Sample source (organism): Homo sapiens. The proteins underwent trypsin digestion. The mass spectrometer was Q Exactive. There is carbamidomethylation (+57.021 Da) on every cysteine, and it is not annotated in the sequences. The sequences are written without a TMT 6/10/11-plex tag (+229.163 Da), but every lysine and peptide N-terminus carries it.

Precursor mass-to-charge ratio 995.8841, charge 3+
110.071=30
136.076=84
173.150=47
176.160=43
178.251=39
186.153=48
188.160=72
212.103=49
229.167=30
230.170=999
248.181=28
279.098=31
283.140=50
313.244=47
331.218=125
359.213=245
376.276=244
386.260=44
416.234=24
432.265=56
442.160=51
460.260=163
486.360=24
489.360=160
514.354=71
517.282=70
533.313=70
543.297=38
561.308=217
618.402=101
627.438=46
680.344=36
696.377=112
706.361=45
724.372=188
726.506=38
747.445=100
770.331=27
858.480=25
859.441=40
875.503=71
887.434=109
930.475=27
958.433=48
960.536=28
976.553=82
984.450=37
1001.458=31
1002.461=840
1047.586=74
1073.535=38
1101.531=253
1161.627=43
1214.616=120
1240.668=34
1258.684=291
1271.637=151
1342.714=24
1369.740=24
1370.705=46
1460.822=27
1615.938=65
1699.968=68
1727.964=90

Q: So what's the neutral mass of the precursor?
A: With 1.00728 as the proton mass, (m/z − 1.00728) × 3 = 2984.630 Da.

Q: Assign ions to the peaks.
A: y1 = 376.276; y2 = 489.360; y3 = 618.402; y4 = 747.445; y5 = 875.503; y6 = 976.553; y7 = 1047.586; y8 = 1161.627; y9 = 1258.684; y10 = 1615.938; b1 = 359.213; b2 = 460.260; b3 = 561.308; b4 = 724.372; b5 = 887.434; b6 = 1002.461; b7 = 1101.531; b8 = 1214.616; b9 = 1271.637; b10 = 1370.705; b11 = 1727.964; y5-NH3 = 858.480; y9-H2O = 1240.668; b3-H2O = 543.297; b4-H2O = 706.361; b6-H2O = 984.450; a1 = 331.218; a2 = 432.265; a3 = 533.313; a4 = 696.377; a5 = 859.441; a7 = 1073.535; a10 = 1342.714; a11 = 1699.968; int(PN) = 212.103; int(YD) = 279.098; int(PNA) = 283.140; int(YYD) = 442.160; int(GVK) = 514.354; int(LGVK) = 627.438; imm Y = 136.076; whole tag = 230.170

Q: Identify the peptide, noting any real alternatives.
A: {"ETTYYDVLGVKPNATQEELK": "99%"}